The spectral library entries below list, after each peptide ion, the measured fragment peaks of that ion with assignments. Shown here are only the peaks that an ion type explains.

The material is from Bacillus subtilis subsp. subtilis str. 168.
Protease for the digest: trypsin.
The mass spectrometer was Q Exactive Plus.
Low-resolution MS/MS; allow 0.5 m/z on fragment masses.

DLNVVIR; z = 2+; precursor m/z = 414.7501
```text
158.11; 22 = y1-NH3
175.18; 90 = y1
201.19; 322 = a2
229.14; 215 = b2
288.25; 257 = y2
343.23; 141 = b3
387.22; 799 = y3
442.07; 282 = b4
486.36; 249 = y4
487.27; 41 = y4 isotope
523.40; 20 = b5-H2O
600.48; 999 = y5
601.55; 65 = y5 isotope
654.24; 133 = b6
```
Estimated confidence: 99%

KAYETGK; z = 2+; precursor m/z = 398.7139
```text
129.03; 230 = y1-H2O
147.09; 51 = y1
183.24; 91 = b2-NH3
204.23; 40 = y2
305.20; 305 = y3
345.25; 28 = b3-H2O
346.32; 59 = b3-NH3
363.36; 88 = b3
416.39; 44 = y4-H2O
434.32; 71 = y4
474.46; 78 = b4-H2O
475.37; 103 = b4-NH3
476.45; 23 = b4-NH3 isotope
492.40; 42 = b4
575.30; 21 = b5-H2O
579.35; 34 = y5-H2O
580.48; 15 = y5-H2O isotope
597.36; 599 = y5
598.42; 139 = y5 isotope
650.49; 100 = b6
668.35; 999 = y6
669.39; 370 = y6 isotope
```
Estimated confidence: 99%